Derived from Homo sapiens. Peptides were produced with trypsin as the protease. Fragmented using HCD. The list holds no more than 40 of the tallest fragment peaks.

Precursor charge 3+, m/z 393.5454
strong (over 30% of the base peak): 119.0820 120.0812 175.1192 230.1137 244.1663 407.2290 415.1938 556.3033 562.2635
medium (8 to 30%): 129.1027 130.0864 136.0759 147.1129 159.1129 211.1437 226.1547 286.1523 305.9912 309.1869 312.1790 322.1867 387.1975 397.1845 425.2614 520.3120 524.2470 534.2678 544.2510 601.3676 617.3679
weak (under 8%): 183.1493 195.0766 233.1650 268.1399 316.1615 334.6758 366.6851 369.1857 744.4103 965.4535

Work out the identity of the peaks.
120.08: Imm-F, 129.10: y1-18, 130.09: y1-17, 136.08: Imm-Y, 147.11: y1, 183.15: int. PL-28, 211.14: int. PL, 226.15: y2-18, 244.17: y2, 268.14: b2-18, 286.15: b2, 309.19: y5^2, 387.20: a3, 397.18: b3-18, 407.23: y3, 415.19: b3, 520.31: y4, 534.27: a4, 544.25: b4-18, 562.26: b4, 617.37: y5

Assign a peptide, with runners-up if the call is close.
EREFPLYPK (0.99)

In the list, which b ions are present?
b2, b3 and b4.